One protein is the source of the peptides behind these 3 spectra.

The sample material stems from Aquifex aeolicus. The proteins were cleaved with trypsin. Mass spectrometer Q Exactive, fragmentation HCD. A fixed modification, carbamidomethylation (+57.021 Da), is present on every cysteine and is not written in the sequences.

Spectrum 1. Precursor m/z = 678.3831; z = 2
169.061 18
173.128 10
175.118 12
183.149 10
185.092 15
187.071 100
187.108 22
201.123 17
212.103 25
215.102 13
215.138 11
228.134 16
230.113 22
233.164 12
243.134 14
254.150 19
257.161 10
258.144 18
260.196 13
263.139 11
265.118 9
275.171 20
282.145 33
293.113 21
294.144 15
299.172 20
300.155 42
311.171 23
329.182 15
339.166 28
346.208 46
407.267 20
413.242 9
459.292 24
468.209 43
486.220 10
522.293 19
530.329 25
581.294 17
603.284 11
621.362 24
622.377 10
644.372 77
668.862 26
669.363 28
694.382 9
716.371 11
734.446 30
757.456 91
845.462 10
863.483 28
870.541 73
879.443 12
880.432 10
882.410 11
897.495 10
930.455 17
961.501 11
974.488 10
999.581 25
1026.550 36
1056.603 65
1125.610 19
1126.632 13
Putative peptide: EGLGELINALAQK (firm)
Assignments: 169.061 b2-H2O+, 187.071 b2+, 215.138 internal EL-CO, 228.134 internal IN, 243.134 internal EL, 257.161 y2-H2O+, 258.144 y2-NH3+, 275.171 y2+, 282.145 b3-H2O+, 299.172 internal INA, 300.155 b3+, 329.182 y3-NH3+, 339.166 b4-H2O+, 346.208 y3+, 413.242 internal LGEL, 459.292 y4+, 468.209 b5-H2O+, 486.220 b5+, 530.329 y5+, 581.294 b6-H2O+, 644.372 y6+, 694.382 b7-H2O+, 757.456 y7+, 870.541 y8+, 999.581 y9+, 1056.603 y10+

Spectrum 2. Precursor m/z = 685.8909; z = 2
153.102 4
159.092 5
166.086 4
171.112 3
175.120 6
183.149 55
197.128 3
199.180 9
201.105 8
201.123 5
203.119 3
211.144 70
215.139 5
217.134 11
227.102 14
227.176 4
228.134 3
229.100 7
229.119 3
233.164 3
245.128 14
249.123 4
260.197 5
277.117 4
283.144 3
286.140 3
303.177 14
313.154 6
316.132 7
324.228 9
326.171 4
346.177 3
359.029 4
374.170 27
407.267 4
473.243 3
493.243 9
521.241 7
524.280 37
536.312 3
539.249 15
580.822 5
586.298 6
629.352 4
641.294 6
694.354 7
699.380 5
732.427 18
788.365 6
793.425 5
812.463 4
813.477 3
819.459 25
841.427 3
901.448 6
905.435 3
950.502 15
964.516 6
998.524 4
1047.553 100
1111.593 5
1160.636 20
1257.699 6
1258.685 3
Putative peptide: IPLPMSPVEFLK (firm)
Assignments: 183.149 a2+, 197.128 internal PV, 201.105 internal PM-CO, 201.123 internal VE-CO, 211.144 b2+, 229.100 internal PM, 229.119 internal VE, 249.123 internal EF-CO, 260.197 y2+, 277.117 internal EF, 316.132 internal PMS, 324.228 b3+, 326.171 internal PVE, 407.267 y3+, 473.243 internal PVEF, 524.280 y9++, 536.312 y4+, 580.822 y10++, 629.352 y11++, 641.294 internal PMSPVE, 732.427 y6+, 819.459 y7+, 950.502 y8+, 964.516 b9+, 1047.553 y9+, 1111.593 b10+, 1160.636 y10+, 1257.699 y11+

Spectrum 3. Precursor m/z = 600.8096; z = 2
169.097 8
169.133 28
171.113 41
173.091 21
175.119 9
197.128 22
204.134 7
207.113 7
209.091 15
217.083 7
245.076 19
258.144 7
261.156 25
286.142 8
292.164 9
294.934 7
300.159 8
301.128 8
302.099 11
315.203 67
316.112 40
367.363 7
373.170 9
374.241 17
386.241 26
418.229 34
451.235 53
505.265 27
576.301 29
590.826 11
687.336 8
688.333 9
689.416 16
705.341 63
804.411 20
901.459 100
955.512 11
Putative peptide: GIEPVEASPSSK (firm)
Assignments: 169.133 internal PV-CO, 171.113 b2+, 197.128 internal PV, 300.159 b3+, 418.229 y4+, 451.235 y9++, 505.265 y5+, 576.301 y6+, 687.336 y7-H2O+, 705.341 y7+, 804.411 y8+, 901.459 y9+

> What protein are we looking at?
Coproporphyrinogen III oxidase (hemG, O67814).

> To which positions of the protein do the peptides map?
GIEPVEASPSSK (73-84), IPLPMSPVEFLK (95-106), EGLGELINALAQK (205-217).

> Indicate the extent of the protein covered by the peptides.
A total of 37 of 436 residues (8%).